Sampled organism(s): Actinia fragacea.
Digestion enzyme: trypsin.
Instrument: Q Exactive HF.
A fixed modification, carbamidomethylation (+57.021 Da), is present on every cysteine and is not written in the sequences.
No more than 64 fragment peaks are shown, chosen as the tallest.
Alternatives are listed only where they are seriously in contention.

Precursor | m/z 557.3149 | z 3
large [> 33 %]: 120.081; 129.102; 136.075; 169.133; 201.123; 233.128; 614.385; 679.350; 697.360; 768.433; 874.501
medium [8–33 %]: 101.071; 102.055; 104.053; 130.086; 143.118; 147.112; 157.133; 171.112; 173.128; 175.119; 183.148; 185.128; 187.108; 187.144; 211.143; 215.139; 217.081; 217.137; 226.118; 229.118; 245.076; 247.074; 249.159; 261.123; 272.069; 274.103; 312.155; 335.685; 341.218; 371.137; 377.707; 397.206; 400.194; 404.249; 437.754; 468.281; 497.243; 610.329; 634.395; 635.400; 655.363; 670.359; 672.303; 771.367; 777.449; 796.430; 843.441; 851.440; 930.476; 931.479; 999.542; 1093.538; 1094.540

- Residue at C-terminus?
  K = lysine.

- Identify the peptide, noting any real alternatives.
  NREPISVPYPLTGVK
Match probability: 99%

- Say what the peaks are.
  102.055 (Imm-E), 129.102 (y1-H2O), 130.086 (y1-NH3), 136.075 (Imm-Y), 147.112 (y1), 400.194 (b3), 404.249 (y4), 437.754 (y8²⁺), 468.281 (PLTGV internal), 497.243 (b4), 610.329 (b5), 614.385 (y6), 679.350 (b6-H2O), 697.360 (b6), 768.433 (a7), 777.449 (y7), 796.430 (b7), 874.501 (y8)
Likely co-fragmented peptide: LMDTLYSTSPHFVR, 3+, precursor 556.28. Ions: 175.119 (y1), 655.363 (y5), 843.441 (y7), 930.476 (y8), 1093.538 (y9)